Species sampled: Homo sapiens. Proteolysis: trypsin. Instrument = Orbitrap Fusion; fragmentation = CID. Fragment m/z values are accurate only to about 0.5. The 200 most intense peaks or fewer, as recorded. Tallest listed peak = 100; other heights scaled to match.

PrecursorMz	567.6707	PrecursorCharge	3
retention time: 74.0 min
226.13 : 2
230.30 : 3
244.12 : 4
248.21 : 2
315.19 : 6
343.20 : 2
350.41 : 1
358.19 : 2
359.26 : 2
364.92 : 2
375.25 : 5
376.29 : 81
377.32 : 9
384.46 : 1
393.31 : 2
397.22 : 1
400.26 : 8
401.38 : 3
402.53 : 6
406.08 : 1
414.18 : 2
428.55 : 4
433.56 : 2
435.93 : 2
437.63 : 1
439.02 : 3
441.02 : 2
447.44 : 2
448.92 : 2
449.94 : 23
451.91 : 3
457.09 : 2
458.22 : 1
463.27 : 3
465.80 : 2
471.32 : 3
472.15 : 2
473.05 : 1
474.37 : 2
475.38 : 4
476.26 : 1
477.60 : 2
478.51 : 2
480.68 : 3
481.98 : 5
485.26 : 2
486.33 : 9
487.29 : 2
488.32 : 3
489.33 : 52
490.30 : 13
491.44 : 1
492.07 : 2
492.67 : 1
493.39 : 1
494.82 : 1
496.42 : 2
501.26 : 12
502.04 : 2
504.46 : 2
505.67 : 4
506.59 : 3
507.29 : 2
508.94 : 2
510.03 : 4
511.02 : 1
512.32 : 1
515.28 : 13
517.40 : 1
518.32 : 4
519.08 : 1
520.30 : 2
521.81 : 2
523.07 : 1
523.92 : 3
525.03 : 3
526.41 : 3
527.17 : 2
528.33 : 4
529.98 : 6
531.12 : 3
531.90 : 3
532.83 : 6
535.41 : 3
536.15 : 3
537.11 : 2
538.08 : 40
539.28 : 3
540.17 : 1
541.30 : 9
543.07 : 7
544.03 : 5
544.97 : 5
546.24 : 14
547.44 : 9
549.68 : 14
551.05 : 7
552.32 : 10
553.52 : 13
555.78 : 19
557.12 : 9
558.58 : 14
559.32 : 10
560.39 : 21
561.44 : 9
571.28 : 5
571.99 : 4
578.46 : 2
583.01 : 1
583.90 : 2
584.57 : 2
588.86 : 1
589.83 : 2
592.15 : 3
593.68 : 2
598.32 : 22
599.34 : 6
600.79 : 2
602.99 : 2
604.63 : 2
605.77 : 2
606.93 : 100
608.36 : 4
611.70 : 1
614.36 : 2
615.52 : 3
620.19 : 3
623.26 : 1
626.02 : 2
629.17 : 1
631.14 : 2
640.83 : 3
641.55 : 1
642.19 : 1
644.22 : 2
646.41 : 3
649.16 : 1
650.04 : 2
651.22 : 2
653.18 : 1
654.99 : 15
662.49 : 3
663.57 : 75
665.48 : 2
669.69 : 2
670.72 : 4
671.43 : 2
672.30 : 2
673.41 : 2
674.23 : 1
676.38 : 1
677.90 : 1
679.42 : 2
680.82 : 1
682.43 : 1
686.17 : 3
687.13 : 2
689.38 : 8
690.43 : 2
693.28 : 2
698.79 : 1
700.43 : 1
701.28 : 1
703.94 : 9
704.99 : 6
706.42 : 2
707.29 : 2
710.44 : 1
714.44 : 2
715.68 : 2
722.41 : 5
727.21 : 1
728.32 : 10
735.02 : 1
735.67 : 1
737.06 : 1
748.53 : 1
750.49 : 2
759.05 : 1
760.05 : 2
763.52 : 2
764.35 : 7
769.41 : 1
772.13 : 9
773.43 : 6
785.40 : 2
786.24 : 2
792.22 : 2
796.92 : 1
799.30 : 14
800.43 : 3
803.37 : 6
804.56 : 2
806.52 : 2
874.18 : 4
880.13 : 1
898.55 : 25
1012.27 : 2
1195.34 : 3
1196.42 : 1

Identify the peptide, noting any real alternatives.
[+229.1629]-QQLEAVNEAIK[+229.1629] [99%]

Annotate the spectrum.
y1-17 (359.26); y1 (376.29); y1+i (377.32); b5(2+) (400.26); b6(2+) (449.94); b2 (486.33); y2 (489.33); y2+i (490.30); y8(2+) (552.32); y3 (560.39); y3+i (561.44); b9(2+) (606.93); y9(2+) (608.36); b10(2+) (663.57); y4-18 (671.43); y4 (689.38); y4+i (690.43); b4 (728.32); b5 (799.30); b5+i (800.43); y5 (803.37); y5+i (804.56); b6 (898.55)

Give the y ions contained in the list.
y1, y2, y3, y4, y5, y8 and y9.

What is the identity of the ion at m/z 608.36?
The ion at m/z 608.36 is y9(2+), corresponding to the last 9 residues (LEAVNEAIK), charge 2+.

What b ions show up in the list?
b2, b4, b5, b6, b9 and b10.